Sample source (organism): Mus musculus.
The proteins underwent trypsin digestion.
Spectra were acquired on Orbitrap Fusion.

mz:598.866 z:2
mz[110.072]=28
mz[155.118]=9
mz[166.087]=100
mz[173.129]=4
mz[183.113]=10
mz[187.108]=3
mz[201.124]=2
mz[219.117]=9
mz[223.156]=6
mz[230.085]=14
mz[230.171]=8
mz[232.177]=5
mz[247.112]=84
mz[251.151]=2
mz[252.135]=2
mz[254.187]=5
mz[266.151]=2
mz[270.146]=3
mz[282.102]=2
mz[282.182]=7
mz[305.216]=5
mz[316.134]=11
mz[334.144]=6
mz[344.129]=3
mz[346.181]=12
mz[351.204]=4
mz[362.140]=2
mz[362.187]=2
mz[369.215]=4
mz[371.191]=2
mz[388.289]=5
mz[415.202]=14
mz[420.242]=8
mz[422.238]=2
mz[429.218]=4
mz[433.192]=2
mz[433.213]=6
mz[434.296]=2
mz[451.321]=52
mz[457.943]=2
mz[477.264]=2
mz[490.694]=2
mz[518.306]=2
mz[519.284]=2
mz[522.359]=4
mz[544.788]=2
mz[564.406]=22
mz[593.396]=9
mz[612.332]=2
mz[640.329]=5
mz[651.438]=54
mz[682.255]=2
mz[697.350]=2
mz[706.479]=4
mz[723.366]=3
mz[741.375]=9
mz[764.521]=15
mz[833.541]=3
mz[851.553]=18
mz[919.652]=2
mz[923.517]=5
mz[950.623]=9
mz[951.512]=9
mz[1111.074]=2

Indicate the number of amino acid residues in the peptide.
The peptide is 8 residues long.

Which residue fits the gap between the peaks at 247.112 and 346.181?
With a residue mass of 99.068, valine (V) matches the gap of 99.069.

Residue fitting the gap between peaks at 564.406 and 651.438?
The gap comes to 87.032. The residue that fits is serine (S), residue mass 87.032.

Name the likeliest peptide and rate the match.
{"VM[+15.9949]VSISLK[+304.2071]": "99%"}

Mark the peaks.
173.129 [internal-SI-CO] | 183.113 [b2-CH4SO] | 187.108 [internal-VS] | 201.124 [internal-SI] | 219.117 [a2] | 247.112 [b2] | 282.182 [b3-CH4SO] | 305.216 [intact tag] | 316.134 [internal-M[+15.9949]VS-H2O] | 334.144 [internal-M[+15.9949]VS] | 346.181 [b3] | 369.215 [b4-CH4SO] | 415.202 [b4-H2O] | 433.213 [b4] | 434.296 [y1-NH3] | 451.321 [y1] | 564.406 [y2] | 651.438 [y3] | 764.521 [y4] | 833.541 [y5-H2O] | 851.553 [y5] | 950.623 [y6]

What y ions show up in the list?
y1, y2, y3, y4, y5 and y6.